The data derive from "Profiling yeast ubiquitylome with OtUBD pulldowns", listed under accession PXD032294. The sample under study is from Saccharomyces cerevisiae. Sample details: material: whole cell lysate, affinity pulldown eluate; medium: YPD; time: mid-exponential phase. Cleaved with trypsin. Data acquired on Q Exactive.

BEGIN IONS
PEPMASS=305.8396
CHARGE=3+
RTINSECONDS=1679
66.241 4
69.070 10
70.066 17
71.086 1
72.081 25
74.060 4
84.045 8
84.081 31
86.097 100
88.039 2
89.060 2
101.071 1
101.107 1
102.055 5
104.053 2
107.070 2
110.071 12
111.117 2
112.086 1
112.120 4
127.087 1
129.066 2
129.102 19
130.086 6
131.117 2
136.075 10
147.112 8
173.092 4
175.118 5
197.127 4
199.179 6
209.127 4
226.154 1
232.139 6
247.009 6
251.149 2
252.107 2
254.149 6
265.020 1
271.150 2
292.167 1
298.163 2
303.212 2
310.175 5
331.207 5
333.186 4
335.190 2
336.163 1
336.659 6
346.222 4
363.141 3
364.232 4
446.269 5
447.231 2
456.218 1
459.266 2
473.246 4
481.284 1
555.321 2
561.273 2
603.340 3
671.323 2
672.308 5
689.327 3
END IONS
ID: IIQNHYK
Chance of being right: 99%
Formula: C42H66N12O11
Theoretical neutral mass: 914.4974 Da
Mass error: -0.5 ppm
Cleavages seen: 5 of 6
Protein: DNA polymerase alpha subunit B (POL12, P38121)
Organism: Saccharomyces cerevisiae
Measured neutral mass: 914.497 Da
Annotated peaks: 74.060 y1^2+, 84.045 Q-17 immonium, 84.081 K-17 immonium, 86.097 L/I immonium, 101.071 Q immonium, 101.107 K immonium, 110.071 H immonium, 129.102 y1-18, 130.086 y1-17, 136.075 Y immonium, 147.112 y1, 199.179 a2, 252.107 internal NH, 310.175 y2, 336.659 y5-17^2+, 447.231 y3, 561.273 y4, 672.308 y5-17, 689.327 y5